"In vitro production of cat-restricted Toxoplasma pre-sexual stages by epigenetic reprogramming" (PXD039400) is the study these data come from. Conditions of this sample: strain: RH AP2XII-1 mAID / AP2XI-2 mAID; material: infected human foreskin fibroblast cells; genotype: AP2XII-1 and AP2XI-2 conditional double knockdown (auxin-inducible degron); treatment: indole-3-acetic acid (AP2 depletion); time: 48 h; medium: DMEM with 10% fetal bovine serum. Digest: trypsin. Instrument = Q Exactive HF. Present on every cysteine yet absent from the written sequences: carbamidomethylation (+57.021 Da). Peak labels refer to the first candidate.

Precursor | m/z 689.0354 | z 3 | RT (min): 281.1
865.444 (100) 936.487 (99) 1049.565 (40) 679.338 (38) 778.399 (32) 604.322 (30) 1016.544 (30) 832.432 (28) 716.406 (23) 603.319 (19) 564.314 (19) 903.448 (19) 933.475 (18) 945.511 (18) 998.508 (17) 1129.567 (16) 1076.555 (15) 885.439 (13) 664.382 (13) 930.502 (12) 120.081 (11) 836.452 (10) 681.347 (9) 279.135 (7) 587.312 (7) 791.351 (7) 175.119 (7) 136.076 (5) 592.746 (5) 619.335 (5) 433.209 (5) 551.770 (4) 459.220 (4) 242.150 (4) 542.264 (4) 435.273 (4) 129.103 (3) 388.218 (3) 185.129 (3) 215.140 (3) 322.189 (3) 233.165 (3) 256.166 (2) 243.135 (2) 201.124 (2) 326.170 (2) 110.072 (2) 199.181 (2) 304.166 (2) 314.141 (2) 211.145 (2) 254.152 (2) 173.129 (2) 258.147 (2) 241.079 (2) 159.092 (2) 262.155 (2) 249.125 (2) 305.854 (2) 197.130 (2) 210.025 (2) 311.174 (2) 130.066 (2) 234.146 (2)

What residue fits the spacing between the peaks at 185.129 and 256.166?
The step is 71.037; alanine (A) has residue mass 71.037 and matches it.

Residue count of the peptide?
19 residues.

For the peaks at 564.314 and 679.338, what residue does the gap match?
A difference of 115.024 is observed; it matches aspartate (D), residue mass 115.027.

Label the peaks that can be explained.
175.119 = y(1) +R | 322.189 = y(2) +F | 435.273 = y(3) +L | 564.314 = y(4) +E | 679.338 = y(5) +D | 865.444 = y(7) +SV | 936.487 = y(8) +A | 1049.565 = y(9) +L | 185.129 = b(2) +LA | 256.166 = b(3) +A | 903.448 = b(9) | 885.439 = b(9)-H2O | 998.508 = b(10)-H2O | 197.130 = int. TL-H2O | 215.140 = int. TL | 243.135 = int. EL | 258.147 = int. ASV | 120.081 = immonium F

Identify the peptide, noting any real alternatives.
* LAASSKDETLLASVDELFR	99%

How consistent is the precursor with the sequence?
A theoretical m/z of 689.0319 puts the error at +5.1 ppm.